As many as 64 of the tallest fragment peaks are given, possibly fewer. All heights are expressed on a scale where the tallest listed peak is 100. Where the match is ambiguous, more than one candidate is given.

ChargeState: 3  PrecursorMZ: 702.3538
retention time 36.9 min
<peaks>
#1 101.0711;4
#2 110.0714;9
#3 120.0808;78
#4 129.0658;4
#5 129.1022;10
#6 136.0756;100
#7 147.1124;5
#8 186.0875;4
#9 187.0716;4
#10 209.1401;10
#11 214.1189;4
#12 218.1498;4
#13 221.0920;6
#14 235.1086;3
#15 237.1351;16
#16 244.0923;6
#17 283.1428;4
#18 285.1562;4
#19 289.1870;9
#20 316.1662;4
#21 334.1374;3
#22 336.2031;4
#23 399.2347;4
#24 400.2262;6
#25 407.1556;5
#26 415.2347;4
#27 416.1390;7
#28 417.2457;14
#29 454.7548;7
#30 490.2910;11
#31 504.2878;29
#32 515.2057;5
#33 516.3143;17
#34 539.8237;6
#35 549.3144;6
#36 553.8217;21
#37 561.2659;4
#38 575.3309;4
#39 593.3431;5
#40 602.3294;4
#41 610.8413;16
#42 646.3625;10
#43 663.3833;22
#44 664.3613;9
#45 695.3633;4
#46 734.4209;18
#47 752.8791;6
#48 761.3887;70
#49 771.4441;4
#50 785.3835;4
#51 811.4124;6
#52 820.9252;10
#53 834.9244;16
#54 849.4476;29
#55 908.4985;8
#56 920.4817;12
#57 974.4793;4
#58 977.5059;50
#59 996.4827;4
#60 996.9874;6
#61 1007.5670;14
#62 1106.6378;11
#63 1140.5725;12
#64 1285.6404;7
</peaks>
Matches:
- IGNFQLSNKEYFDAFVGR: 90%
Modified residues: none
Molecular formula: C97H141N25O28
Calculated mass: 2104.0378 Da
Protein: Enterotoxin (Amuc_0216, B2UMB0)
Species: Akkermansia muciniphila
Peak identities:
- y5, 549.3144
- y7, 811.4124
- y8, 974.4793
- y17++, 996.4827
- b3, 285.1562
- internal FDA, 334.1374
- immonium Q, 101.0711
- immonium F, 120.0808
- immonium Y, 136.0756
- y17++ iso1, 996.9874

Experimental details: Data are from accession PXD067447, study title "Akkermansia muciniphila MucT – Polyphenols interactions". Sample from Akkermansia muciniphila ATCC BAA-835. Cell pellets lysed by sonication in Tris buffer, proteins reduced, alkylated and trypsin digested; peptides analysed by nanoLC-MS/MS on an nLC1000 with an Orbitrap Exploris 480. The sample: strain: MucT (ATCC BAA-835); material: cells; medium: basal medium; treatment: vehicle control; time: 21 h. Enzyme: trypsin. The mass spectrometer used was Orbitrap Exploris 480, with HCD as the fragmentation method.